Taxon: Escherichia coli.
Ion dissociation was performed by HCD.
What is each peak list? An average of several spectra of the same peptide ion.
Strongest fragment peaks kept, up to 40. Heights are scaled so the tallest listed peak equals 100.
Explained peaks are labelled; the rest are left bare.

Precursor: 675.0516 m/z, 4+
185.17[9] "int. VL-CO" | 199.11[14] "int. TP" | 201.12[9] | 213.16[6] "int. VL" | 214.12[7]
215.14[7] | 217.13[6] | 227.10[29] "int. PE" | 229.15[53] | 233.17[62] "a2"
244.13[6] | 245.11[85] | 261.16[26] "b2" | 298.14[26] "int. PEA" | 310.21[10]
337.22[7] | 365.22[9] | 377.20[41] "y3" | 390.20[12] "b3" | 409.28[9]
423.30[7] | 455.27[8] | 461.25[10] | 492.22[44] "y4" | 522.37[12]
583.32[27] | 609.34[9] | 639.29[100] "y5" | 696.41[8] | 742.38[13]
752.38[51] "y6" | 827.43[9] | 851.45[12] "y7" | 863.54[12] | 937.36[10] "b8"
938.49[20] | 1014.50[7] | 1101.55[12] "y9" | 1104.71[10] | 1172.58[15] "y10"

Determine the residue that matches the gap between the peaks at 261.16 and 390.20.
The residue mass of glutamate (E) is 129.04, which matches the gap of 129.04.

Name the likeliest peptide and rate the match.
{"FIEAMDDDFNTPEAYSVLFDMAR": "99%"}